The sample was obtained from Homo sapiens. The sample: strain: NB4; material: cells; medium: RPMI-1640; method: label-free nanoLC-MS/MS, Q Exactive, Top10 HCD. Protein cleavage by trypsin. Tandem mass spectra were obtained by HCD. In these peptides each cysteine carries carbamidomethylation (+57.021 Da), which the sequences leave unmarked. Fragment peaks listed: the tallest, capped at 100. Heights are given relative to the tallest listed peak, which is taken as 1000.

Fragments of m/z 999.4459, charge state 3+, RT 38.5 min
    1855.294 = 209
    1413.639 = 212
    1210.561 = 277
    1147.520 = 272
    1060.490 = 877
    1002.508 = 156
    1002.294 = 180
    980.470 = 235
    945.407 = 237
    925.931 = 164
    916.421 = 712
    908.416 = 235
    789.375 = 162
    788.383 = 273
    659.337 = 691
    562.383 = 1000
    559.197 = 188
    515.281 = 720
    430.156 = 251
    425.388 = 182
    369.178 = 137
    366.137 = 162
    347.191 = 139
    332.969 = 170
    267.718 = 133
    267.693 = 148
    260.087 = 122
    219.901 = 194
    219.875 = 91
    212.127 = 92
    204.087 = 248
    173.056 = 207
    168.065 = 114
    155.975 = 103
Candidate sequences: {"[Carbamyl]-ESSTESSQSAKPVSGQDTSGNTEGSPAAEK": "probable"}
Mods: carbamylation on the N-terminus
Formula: C117H190N36O56
Mass error: +1.1 ppm
Matched intensity: 55%
Bonds covered: 11 of 29
Organism: Homo sapiens
Peak identities: 347.191 = y3, 515.281 = y5, 659.337 = y7, 788.383 = y8, 1060.490 = y11, 1147.520 = y12, 916.421 = y19++, 980.470 = y20++, 1210.561 = y25++, 173.056 = b1, 260.087 = b2, 430.156 = b4-H2O, 559.197 = b5-H2O, 369.178 = internal PAAE